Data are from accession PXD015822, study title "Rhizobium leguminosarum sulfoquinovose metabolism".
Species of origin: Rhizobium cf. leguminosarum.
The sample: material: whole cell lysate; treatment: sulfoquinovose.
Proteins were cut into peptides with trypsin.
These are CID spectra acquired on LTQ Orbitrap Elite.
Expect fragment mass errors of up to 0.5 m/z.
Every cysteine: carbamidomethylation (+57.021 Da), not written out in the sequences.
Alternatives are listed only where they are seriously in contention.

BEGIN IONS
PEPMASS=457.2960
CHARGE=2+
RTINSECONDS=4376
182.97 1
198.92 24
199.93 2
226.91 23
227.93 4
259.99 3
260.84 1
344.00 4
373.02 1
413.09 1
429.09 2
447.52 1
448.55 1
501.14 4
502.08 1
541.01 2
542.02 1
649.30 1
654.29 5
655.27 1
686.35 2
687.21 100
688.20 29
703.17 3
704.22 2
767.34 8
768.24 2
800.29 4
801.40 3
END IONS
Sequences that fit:
1. IIWQLIK (high)
Modifications: none | Elemental formula: C46H76N10O9 | Monoisotopic mass: 912.5797 Da | Intensity explained: 88% | Cleavages seen: 5 of 6 | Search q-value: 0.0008 | Neutral mass: 912.577 Da | Order not shown by the fragments: Q4-L5
Identified fragments: a2 at 198.92, b2 at 226.91, y2 at 259.99, y5^2+ at 344.00, y4 at 501.14, y4 13C at 502.08, b5 at 654.29, b5 13C at 655.27, y5 at 687.21, y5 13C at 688.20, b6 at 767.34, b6 13C at 768.24, y6 at 800.29